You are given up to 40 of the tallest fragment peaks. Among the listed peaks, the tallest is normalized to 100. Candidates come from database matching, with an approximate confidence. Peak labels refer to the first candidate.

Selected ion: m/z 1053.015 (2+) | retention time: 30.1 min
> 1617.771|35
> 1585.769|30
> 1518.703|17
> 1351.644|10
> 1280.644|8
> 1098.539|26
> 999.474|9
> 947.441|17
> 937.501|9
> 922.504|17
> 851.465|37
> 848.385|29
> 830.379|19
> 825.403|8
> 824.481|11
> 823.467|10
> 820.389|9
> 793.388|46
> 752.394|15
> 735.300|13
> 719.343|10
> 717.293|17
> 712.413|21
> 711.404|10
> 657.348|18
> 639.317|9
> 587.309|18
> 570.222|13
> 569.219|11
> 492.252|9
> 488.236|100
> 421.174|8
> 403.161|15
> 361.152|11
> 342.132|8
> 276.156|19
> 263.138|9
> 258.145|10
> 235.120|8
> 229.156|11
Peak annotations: y2 +EK (276.156) | y4 +PD (488.236) | y5 +V (587.309) | y12 (1351.644) | y14 +PH (1585.769) | y14++ (793.388) | b4 (421.174) | b14 (1518.703) | b15 +V (1617.771) | y2-H2O (258.145) | b4-H2O (403.161) | internal-PH (235.120) | internal-PDE (342.132)
Candidates: {"GFSEVPHAGDQFFVVPDEK": "90%"}
Elemental formula: C97H137N23O30 | Backbone bonds with an ion: 6 of 18 | From protein: Translation initiation factor IF-2 (infB, A0A1M6B4N7) | Observed mass: 2104.015 Da | Order not shown by the fragments: G1-E4, P6-H7, A8-V14, P16-D17, E18-K19

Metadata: The sample: organism: Desulfofundulus kuznetsovii; strain: TPOSR; material: cells; genotype: wild type; treatment: electron donor: lactate (control); dose: 20 mM; time: mid-exponential phase; setting: 55 °C. Digestion enzyme: trypsin. Note that the data were acquired on Orbitrap Exploris 480 with HCD fragmentation.